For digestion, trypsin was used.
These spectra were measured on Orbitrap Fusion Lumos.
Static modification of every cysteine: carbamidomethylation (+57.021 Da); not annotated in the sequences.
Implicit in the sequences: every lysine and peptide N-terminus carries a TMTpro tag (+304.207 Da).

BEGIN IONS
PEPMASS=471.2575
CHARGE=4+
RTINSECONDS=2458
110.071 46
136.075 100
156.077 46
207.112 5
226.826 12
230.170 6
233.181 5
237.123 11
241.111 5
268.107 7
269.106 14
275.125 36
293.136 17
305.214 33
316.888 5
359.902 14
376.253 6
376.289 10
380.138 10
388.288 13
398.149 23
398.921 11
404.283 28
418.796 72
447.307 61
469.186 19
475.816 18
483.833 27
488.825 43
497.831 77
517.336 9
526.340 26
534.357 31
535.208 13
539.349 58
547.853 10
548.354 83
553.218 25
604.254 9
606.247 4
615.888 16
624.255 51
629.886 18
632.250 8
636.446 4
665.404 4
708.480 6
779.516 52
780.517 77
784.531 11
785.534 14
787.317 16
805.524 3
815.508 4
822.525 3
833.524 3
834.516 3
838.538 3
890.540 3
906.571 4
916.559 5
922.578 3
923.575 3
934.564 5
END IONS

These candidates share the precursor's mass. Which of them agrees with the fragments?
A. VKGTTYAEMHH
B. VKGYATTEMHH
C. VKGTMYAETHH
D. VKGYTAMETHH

A, which is VKGTTYAEMHH. For the b and y ions, the match counts are 12 for A, 7 for B, 6 for C and 5 for D.

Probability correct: 99%
Peak labels: imm. Y at 136.075, b5^2+ at 548.354, b4^2+ at 497.831, b2^2+ at 418.796, b3^2+ at 447.307, b5-H2O^2+ at 539.349, y5 at 624.255, y1 at 156.077, imm. H at 110.071, b4-H2O^2+ at 488.825, y2-H2O at 275.125, whole tag at 305.214, b1 at 404.283, y4 at 553.218, int(EMH) at 398.149, int(AEMH) at 469.186, b6^2+ at 629.886, y2 at 293.136, y6 at 787.317, int(MH) at 269.106, y4-H2O at 535.208, a1 at 376.289, int(EMH-H2O) at 380.138, y4-H2O^2+ at 268.107, int(MH-CO) at 241.111, y5-H2O at 606.247, b7^2+ at 665.404